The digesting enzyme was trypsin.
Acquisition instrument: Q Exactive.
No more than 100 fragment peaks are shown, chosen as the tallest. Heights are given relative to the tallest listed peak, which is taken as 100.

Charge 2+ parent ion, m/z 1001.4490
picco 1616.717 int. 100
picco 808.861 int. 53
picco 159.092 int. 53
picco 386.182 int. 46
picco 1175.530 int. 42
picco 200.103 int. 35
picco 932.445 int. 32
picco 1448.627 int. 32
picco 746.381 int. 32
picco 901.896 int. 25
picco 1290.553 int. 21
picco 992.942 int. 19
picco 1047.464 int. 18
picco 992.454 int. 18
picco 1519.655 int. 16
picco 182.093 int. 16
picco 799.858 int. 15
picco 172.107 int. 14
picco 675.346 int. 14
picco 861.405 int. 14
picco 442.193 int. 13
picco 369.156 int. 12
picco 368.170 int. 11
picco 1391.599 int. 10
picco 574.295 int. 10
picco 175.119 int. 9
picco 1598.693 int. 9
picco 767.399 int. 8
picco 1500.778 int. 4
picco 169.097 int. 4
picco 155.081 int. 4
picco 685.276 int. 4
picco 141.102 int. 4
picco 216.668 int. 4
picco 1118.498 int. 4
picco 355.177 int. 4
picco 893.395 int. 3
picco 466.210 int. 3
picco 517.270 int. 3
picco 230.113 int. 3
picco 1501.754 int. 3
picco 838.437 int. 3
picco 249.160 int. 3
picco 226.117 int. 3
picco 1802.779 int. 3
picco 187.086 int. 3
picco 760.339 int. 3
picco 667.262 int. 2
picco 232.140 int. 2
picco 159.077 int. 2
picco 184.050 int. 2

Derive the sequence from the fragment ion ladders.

Precursor m/z 1001.4490, charge 2+, neutral mass 2000.883 Da.

Start at 19.018 (water plus a proton) and follow the y series from the C-terminus:
y1 175.119: +156.101 = R
y 517.270: +342.151 = a gap of unknown composition
y 574.295: +57.025 = G
y 675.346: +101.051 = T
y 746.381: +71.035 = A
y 861.405: +115.024 = D
y 932.445: +71.040 = A
y 1047.464: +115.019 = D
y 1118.498: +71.034 = A
y 1175.530: +57.032 = G
y 1290.553: +115.023 = D
y 1391.599: +101.046 = T
y 1448.627: +57.028 = G
y 1519.655: +71.028 = A
y 1616.717: +97.062 = P
y 1802.779: +186.062 = W
Last y ion to MH+: 199.11 = tentatively A + Q, order unknown

Stepping through the b ions from the N-terminus, beginning from a proton (1.007):
b2 200.103: +199.096 = tentatively A + Q, order unknown
b3 386.182: +186.079 = W

From these steps alone: [gap 199.096]WPAGTDGADADATG[gap 342.151]R.

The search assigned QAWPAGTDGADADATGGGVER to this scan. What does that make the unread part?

QA accounts for the 199.096 gap (calc. 199.096).
GGVE accounts for the 342.151 gap (calc. 342.154).
Its calculated mass is 2000.882 Da, and the precursor gives 2000.883.

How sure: 99%
Peak assignments: {"141.102": "internal PA-CO", "159.077": "internal GT", "159.092": "imm. W", "169.097": "internal PA", "172.107": "a2", "175.119": "y1", "182.093": "b2-H2O", "200.103": "b2", "226.117": "internal PAG", "230.113": "internal AGT", "355.177": "internal AWP", "368.170": "b3-H2O", "369.156": "b3-NH3", "386.182": "b3", "442.193": "internal PAGTD", "466.210": "b4-NH3", "517.270": "y5", "574.295": "y6", "675.346": "y7", "746.381": "y8", "760.339": "y17^2", "799.858": "y18-H2O^2", "808.861": "y18^2", "861.405": "y9", "893.395": "y19-NH3^2", "901.896": "y19^2", "932.445": "y10", "992.454": "precursor-H2O^2", "992.942": "precursor-NH3^2", "1047.464": "y11", "1118.498": "y12", "1175.530": "y13", "1290.553": "y14", "1391.599": "y15", "1448.627": "y16", "1519.655": "y17", "1598.693": "y18-H2O", "1616.717": "y18", "1802.779": "y19"}